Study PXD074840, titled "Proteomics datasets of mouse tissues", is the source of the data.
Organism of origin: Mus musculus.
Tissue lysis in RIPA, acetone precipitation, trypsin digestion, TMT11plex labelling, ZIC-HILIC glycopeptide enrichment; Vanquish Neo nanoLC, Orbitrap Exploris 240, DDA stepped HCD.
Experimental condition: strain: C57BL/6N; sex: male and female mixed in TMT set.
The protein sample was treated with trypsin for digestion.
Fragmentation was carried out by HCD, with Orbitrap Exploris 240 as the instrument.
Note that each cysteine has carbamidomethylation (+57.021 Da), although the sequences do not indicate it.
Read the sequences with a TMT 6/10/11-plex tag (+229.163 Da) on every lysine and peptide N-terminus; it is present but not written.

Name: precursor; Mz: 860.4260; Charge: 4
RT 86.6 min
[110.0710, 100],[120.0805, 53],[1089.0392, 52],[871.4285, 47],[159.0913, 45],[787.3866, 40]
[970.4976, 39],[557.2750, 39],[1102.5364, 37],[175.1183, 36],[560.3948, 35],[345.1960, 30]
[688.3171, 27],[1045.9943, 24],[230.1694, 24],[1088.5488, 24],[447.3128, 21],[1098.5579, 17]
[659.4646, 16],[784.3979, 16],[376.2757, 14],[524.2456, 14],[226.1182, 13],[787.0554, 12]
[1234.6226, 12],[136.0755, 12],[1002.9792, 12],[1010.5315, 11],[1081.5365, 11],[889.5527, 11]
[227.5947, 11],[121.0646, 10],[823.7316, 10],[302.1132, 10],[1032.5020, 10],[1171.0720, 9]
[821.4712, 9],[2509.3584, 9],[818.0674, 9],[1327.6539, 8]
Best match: DPDMVWDFWSLRPESLHQVSFLFSDR [very likely, 90%]
Modified residues: only the fixed ones
Molecular formula: C156[13C]4H229N38[15N]O44S
Precursor mass error: +1.3 ppm
Intensity explained: 67%
Bond coverage: 12 of 25
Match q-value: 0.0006
Observed mass: 3437.675 Da
Order taken from the database: P2-D3, W6-S15, F21-L22, F23-D25
Peak assignments: {"immonium H": 110.0710, "immonium F": 120.0805, "y7": 871.4285, "immonium W": 159.0913, "b5": 787.3866, "y8": 970.4976, "b3": 557.2750, "b16²⁺": 1102.5364, "y1": 175.1183, "b1": 345.1960, "b4": 688.3171, "b15²⁺": 1045.9943, "tag ion": 230.1694, "y9": 1098.5579, "y6": 784.3979, "y4": 524.2456, "y9-NH3": 1081.5365, "b18³⁺": 823.7316, "int(WD)": 302.1132, "b17²⁺": 1171.0720}